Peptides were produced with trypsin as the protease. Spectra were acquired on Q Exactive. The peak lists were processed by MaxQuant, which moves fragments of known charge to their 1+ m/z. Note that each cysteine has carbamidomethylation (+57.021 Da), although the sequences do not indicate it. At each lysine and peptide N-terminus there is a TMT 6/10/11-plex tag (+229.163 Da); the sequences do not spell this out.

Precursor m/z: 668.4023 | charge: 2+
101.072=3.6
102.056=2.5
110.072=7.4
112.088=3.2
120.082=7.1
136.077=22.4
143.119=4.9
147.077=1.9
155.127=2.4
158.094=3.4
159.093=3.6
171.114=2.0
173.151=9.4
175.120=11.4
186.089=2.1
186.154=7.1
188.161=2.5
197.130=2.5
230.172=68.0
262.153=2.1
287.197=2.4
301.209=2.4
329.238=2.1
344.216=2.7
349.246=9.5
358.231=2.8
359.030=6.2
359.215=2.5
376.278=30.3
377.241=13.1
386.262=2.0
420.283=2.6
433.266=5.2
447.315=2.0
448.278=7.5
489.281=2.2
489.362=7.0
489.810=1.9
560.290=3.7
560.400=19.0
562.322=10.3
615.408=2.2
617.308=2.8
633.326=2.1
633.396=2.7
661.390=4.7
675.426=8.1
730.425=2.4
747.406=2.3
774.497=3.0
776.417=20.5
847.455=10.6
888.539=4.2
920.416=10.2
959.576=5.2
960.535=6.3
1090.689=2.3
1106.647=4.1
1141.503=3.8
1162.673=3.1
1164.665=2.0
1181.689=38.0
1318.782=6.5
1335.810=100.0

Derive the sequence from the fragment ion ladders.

The precursor sits at m/z 668.4023 with charge 2+, so the neutral mass is 1334.790 Da.

y series read C-terminus first; origin at water plus a proton (19.018):
y1 376.278: +357.260 = K(+229.16)
y2 489.362: +113.084 = L/I
y3 560.400: +71.038 = A
y4 675.426: +115.026 = D
y5 774.497: +99.071 = V
y6 888.539: +114.042 = N
y7 959.576: +71.037 = A
Last y ion to MH+: 376.22 = F with the terminal +229.16

The b series goes from the N-terminus, and its starting value is a proton (1.007):
b1 377.241: +376.234 = F with the terminal +229.16
b2 448.278: +71.037 = A
b3 562.322: +114.044 = N
b4 661.390: +99.068 = V
b5 776.417: +115.027 = D
b6 847.455: +71.038 = A
b7 960.535: +113.080 = L/I
From the last b ion to the whole peptide (MH+ - H2O): 357.25 = K(+229.16)

It matches FANVDAIK, which is 1334.796 Da by calculation. Note that the steps do not separate L from I.

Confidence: 99%
Annotation:
120.082: immonium F
230.172: cleaved tag
349.246: a_1
376.278: y_1
377.241: b_1
420.283: a_2
448.278: b_2
489.362: y_2
560.400: y_3
562.322: b_3
633.396: a_4
661.390: b_4
675.426: y_4
774.497: y_5
776.417: b_5
847.455: b_6
888.539: y_6
959.576: y_7
960.535: b_7
1335.810: p